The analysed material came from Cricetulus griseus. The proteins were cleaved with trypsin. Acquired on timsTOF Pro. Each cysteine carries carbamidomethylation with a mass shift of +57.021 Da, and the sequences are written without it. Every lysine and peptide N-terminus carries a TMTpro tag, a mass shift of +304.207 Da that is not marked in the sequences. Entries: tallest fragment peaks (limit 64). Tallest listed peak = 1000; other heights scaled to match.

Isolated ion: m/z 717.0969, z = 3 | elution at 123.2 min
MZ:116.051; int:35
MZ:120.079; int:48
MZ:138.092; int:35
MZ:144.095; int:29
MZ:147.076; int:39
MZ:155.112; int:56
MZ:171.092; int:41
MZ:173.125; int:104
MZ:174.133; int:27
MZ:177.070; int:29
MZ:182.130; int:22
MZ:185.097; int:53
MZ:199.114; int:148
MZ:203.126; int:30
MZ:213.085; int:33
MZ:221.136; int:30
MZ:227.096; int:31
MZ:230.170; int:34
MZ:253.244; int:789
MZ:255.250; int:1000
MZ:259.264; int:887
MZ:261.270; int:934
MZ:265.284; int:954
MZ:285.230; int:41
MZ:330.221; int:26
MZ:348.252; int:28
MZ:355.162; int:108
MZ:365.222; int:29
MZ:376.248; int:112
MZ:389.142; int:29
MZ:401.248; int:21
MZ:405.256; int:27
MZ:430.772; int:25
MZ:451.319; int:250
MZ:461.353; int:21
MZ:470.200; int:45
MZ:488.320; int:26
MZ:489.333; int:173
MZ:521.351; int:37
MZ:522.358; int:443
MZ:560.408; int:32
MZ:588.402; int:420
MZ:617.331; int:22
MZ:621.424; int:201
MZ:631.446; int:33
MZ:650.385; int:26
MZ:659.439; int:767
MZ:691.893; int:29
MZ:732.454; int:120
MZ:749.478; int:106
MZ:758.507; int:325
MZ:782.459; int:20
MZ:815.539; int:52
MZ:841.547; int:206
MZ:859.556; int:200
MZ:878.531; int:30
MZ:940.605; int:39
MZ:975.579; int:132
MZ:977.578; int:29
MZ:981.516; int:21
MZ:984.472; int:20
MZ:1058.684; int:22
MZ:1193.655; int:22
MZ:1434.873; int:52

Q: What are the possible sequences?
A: ALVAVTVTDPEQVAK
Confidence: firm
Could also be: -

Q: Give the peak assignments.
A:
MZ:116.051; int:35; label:?
MZ:120.079; int:48; label:?
MZ:138.092; int:35; label:?
MZ:144.095; int:29; label:?
MZ:147.076; int:39; label:?
MZ:155.112; int:56; label:?
MZ:171.092; int:41; label:?
MZ:173.125; int:104; label:?
MZ:174.133; int:27; label:?
MZ:177.070; int:29; label:?
MZ:182.130; int:22; label:?
MZ:185.097; int:53; label:?
MZ:199.114; int:148; label:?
MZ:203.126; int:30; label:?
MZ:213.085; int:33; label:?
MZ:221.136; int:30; label:?
MZ:227.096; int:31; label:?
MZ:230.170; int:34; label:?
MZ:253.244; int:789; label:?
MZ:255.250; int:1000; label:?
MZ:259.264; int:887; label:?
MZ:261.270; int:934; label:?
MZ:265.284; int:954; label:?
MZ:285.230; int:41; label:?
MZ:330.221; int:26; label:?
MZ:348.252; int:28; label:a1+
MZ:355.162; int:108; label:int. PEQ
MZ:365.222; int:29; label:?
MZ:376.248; int:112; label:b1+
MZ:389.142; int:29; label:?
MZ:401.248; int:21; label:?
MZ:405.256; int:27; label:?
MZ:430.772; int:25; label:?
MZ:451.319; int:250; label:y1+
MZ:461.353; int:21; label:?
MZ:470.200; int:45; label:?
MZ:488.320; int:26; label:?
MZ:489.333; int:173; label:b2+
MZ:521.351; int:37; label:?
MZ:522.358; int:443; label:y2+
MZ:560.408; int:32; label:a3+
MZ:588.402; int:420; label:b3+
MZ:617.331; int:22; label:?
MZ:621.424; int:201; label:y3+
MZ:631.446; int:33; label:a4+
MZ:650.385; int:26; label:?
MZ:659.439; int:767; label:b4+
MZ:691.893; int:29; label:?
MZ:732.454; int:120; label:y4-NH3+
MZ:749.478; int:106; label:y4+
MZ:758.507; int:325; label:b5+
MZ:782.459; int:20; label:?
MZ:815.539; int:52; label:?
MZ:841.547; int:206; label:b6-H2O+
MZ:859.556; int:200; label:b6+
MZ:878.531; int:30; label:y5+
MZ:940.605; int:39; label:b7-H2O+
MZ:975.579; int:132; label:y6+
MZ:977.578; int:29; label:?
MZ:981.516; int:21; label:?
MZ:984.472; int:20; label:?
MZ:1058.684; int:22; label:?
MZ:1193.655; int:22; label:?
MZ:1434.873; int:52; label:?

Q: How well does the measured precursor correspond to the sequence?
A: +1.7 ppm, based on a calculated m/z of 717.0956.

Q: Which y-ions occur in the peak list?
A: y1, y2, y3, y4, y5 and y6.

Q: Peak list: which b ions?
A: b1, b2, b3, b4, b5 and b6.